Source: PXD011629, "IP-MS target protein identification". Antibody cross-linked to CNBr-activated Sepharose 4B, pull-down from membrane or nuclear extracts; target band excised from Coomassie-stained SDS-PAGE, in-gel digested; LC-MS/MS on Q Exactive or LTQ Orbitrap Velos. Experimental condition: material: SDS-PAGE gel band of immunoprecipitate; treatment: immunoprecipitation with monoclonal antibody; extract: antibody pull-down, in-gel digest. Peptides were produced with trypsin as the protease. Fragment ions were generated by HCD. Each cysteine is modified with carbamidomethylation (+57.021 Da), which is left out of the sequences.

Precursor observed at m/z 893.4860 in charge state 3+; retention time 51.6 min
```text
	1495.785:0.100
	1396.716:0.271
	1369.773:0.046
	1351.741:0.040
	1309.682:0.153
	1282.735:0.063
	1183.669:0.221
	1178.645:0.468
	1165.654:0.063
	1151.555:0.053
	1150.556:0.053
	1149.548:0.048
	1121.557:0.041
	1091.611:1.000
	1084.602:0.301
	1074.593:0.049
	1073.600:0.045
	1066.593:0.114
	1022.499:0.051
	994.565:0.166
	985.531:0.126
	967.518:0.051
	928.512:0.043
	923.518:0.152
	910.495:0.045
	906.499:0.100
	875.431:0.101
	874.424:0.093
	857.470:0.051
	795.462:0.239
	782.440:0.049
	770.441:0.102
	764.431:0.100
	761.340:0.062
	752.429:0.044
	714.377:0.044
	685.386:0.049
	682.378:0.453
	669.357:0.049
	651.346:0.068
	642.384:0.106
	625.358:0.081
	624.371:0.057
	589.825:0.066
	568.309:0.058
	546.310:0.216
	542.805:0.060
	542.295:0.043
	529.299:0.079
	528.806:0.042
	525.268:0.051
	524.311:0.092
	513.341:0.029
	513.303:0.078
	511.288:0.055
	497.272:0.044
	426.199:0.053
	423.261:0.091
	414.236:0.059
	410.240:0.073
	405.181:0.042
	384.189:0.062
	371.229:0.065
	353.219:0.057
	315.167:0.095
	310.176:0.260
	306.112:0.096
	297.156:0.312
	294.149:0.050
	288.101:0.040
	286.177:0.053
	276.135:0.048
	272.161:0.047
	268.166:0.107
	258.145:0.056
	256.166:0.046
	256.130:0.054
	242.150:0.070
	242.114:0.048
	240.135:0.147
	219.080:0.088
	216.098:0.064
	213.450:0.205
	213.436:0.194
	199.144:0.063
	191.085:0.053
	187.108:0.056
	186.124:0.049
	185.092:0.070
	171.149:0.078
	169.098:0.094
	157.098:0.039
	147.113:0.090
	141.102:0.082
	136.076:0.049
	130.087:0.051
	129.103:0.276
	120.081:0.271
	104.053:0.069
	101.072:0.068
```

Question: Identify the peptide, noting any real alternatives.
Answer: EKISALQSAGVVVSMSPAQLGTTIYK, probability 0.99

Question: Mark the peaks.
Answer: [(147.113, "y1"), (310.176, "y2"), (423.261, "y3"), (524.311, "y4"), (625.358, "y5"), (682.378, "y6"), (795.462, "y7"), (923.518, "y8"), (994.565, "y9"), (1091.611, "y10"), (546.310, "y10++"), (1178.645, "y11"), (589.825, "y11++"), (1309.682, "y12"), (1396.716, "y13"), (1495.785, "y14"), (258.145, "b2"), (371.229, "b3"), (529.299, "b5"), (642.384, "b6"), (770.441, "b7"), (857.470, "b8"), (928.512, "b9"), (985.531, "b10"), (1084.602, "b11"), (542.805, "b11++"), (1183.669, "b12"), (1282.735, "b13"), (1369.773, "b14"), (685.386, "b14++"), (129.103, "y1-H2O"), (130.087, "y1-NH3"), (906.499, "y8-NH3"), (1073.600, "y10-H2O"), (1074.593, "y10-NH3"), (240.135, "b2-H2O"), (353.219, "b3-H2O"), (511.288, "b5-H2O"), (624.371, "b6-H2O"), (752.429, "b7-H2O"), (910.495, "b9-H2O"), (967.518, "b10-H2O"), (1066.593, "b11-H2O"), (1165.654, "b12-H2O"), (141.102, "internal PA-CO"), (157.098, "internal GV"), (169.098, "internal PA"), (171.149, "internal VV-CO"), (185.092, "internal SP"), (187.108, "internal VS"), (191.085, "internal SM-CO"), (199.144, "internal VV"), (216.098, "internal QS"), (219.080, "internal SM"), (242.150, "internal LQ"), (256.130, "internal SPA"), (256.166, "internal GVV"), (268.166, "internal VVS-H2O"), (272.161, "internal ISA"), (286.177, "internal VVS"), (288.101, "internal SMS-H2O"), (297.156, "internal PAQ"), (306.112, "internal SMS"), (315.167, "internal SAGV"), (384.189, "internal SPAQ"), (405.181, "internal VSMS"), (410.240, "internal PAQL"), (568.309, "internal PAQLGT"), (101.072, "Imm-Q"), (104.053, "Imm-M"), (136.076, "Imm-Y")]

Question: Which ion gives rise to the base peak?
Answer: The peak at m/z 1091.611 is assigned to y10, which represents the last 10 residues (PAQLGTTIYK), charge 1+.

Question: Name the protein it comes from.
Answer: Succinate--CoA ligase [ADP/GDP-forming] subunit alpha, mitochondrial (SUCLG1, P53597, Homo sapiens), residues 313 to 338.

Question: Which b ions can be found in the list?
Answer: b2, b3, b5, b6, b7, b8, b9, b10, b11, b12, b13 and b14.

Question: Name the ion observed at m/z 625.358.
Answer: m/z 625.358 is identified as y5, representing the last 5 residues (TTIYK), charge 1+.